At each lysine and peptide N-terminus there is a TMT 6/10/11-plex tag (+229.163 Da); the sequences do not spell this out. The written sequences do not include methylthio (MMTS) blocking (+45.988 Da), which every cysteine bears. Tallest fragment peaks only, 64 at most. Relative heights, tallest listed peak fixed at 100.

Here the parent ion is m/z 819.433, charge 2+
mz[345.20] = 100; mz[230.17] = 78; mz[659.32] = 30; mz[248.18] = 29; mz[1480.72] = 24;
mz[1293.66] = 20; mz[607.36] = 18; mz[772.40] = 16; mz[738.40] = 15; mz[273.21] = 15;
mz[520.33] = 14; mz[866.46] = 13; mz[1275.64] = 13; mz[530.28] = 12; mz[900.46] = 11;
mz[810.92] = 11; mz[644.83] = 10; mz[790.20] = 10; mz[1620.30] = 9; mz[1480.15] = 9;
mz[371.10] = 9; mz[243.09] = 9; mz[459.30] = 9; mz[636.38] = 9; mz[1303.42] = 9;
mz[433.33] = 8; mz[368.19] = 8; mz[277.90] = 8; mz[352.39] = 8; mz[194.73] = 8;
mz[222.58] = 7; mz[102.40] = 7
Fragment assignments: 520.33 (y3), 607.36 (y4), 738.40 (y5), 866.46 (y6), 1293.66 (y10), 345.20 (b1), 530.28 (b3), 659.32 (b4), 772.40 (b5), 900.46 (b6), 1275.64 (y10-H2O), 810.92 (parent-NH3 2+), 230.17 (intact tag)
Peptide call: N[Deamidated]GQEIQMSGSK
Est. probability: 99%
Close rivals: n/a
Modified residues: deamidation on N1; Cleavages seen: 7 of 10; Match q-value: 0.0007; Protein match: Myosin-binding protein C, cardiac-type (MYBPC3, A0A5F9C885); Protein positions: 400-410; Protein's organism: Oryctolagus cuniculus; Residues the ladder does not order: G2-Q3, G9-K11

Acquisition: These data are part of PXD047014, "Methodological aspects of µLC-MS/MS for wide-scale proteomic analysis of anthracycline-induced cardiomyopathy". organism=Oryctolagus cuniculus. The protein sample was treated with trypsin for digestion. Mass spectrometer Q Exactive, fragmentation HCD.